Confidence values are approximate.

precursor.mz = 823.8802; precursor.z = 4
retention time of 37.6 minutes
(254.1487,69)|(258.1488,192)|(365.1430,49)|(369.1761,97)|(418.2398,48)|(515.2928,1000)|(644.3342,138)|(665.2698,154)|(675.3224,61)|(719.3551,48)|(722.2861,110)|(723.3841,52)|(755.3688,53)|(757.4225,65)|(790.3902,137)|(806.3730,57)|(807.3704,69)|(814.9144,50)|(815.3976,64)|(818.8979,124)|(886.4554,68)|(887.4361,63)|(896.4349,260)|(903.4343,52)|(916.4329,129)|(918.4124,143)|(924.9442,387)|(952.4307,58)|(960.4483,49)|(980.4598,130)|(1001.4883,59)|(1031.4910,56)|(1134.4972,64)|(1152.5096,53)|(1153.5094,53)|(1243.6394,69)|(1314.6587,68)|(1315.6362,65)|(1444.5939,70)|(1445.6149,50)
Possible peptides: {"SNYYHPVGFSYEPDGAH[+57.0215]ANKDELEPGVSR": "tentative, 60%", "SNYYHPVGFSYEPD[+57.0215]GAHANKDELEPGVSR": "doubtful, 10%"}
The doubt is over which residue is modified.
Precursor neutral mass: 3291.492 Da
Peak labels (top candidate): 515.29: y5; 924.94: y17^2; 258.15: y5^2; 665.27: b5; 918.41: b8; 644.33: y6; 790.39: y14^2; 980.46: y18-H2O^2; 916.43: y17-NH3^2; 818.90: y15^2; 1444.59: b12; 254.15: int PVG; 1243.64: y11; 886.46: y8; 1314.66: y12; 757.42: y7; 1134.50: b10-H2O; 1001.49: y9; 1153.51: b10 M+1; 1152.51: b10; 365.14: b3; 418.24: y4

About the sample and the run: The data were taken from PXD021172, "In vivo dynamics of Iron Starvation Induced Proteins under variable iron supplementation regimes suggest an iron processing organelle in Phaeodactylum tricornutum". Source organism: Phaeodactylum tricornutum. Conditions of this sample: material: cells. For digestion, trypsin was used. Instrument used: Q Exactive Plus.